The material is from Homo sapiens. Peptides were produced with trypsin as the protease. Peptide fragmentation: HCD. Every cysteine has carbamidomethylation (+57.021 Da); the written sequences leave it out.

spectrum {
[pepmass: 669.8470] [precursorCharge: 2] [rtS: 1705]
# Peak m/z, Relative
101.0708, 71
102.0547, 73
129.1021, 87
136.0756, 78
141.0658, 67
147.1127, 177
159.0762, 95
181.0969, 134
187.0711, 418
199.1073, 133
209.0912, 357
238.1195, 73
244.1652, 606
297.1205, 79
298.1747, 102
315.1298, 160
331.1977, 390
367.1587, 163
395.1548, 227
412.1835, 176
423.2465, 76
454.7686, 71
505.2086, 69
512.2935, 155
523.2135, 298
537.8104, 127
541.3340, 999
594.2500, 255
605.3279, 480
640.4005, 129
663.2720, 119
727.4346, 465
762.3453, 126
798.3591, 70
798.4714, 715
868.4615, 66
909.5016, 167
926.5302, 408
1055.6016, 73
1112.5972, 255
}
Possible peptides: {"EPGEQASVPLSPK": "high"}
Formula: C58H95N15O21; Cleavages seen: 10 of 12; Taxon: Homo sapiens; Order not shown by the fragments: G3-E4, P9-L10
Ions assigned: 101.0708 -> Imm-Q, 102.0547 -> a1, 129.1021 -> y1-H2O, 141.0658 -> AS-H2O internal, 147.1127 -> y1, 159.0762 -> AS internal, 187.0711 -> GE internal, 199.1073 -> a2, 209.0912 -> b2-H2O, 244.1652 -> y2, 297.1205 -> GEQ-H2O internal, 298.1747 -> PLS internal, 315.1298 -> GEQ internal, 331.1977 -> y3, 395.1548 -> b4-H2O, 412.1835 -> PGEQ internal, 523.2135 -> b5-H2O, 541.3340 -> y5, 594.2500 -> b6-H2O, 605.3279 -> y12++, 640.4005 -> y6, 727.4346 -> y7, 798.3591 -> b8, 798.4714 -> y8, 909.5016 -> y9-NH3, 926.5302 -> y9, 1112.5972 -> y11